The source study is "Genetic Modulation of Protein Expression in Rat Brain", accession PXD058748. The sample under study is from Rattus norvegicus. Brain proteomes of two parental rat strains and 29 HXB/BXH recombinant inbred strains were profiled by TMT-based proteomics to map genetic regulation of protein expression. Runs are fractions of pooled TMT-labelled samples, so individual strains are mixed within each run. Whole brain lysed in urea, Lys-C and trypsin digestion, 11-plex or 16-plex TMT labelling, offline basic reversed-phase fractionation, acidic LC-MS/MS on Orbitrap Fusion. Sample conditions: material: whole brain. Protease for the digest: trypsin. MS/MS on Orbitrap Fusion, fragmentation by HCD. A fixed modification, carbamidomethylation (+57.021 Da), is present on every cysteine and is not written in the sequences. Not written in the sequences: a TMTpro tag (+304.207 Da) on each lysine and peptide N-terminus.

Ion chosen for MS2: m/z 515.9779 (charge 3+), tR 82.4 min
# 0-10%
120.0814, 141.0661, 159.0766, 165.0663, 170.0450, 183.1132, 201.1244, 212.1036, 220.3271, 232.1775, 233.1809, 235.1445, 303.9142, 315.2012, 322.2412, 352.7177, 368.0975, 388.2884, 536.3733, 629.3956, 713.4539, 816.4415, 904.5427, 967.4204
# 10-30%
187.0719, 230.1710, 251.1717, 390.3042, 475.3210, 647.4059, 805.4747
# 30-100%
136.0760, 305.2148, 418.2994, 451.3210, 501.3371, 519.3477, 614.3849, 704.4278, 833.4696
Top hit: LTQGEVYK
Chance of being right: 0.99
Alternatives: -
Modified residues: only the fixed ones | Monoisotopic mass: 1544.9059 Da | Cleavages seen: 7 of 7 | Protein's organism: Rattus norvegicus | Neutral mass: 1544.912 Da | Order not shown by the fragments: none
Peak identities:
136.0760,imm. Y
159.0766,GE-CO internal
187.0719,GE internal
305.2148,tag ion
390.3042,a_1
418.2994,b_1
451.3210,y_1
501.3371,b_2-H2O
519.3477,b_2
614.3849,y_2
629.3956,b_3-H2O
647.4059,b_3
704.4278,b_4
713.4539,y_3
805.4747,a_5
816.4415,b_5-NH3
833.4696,b_5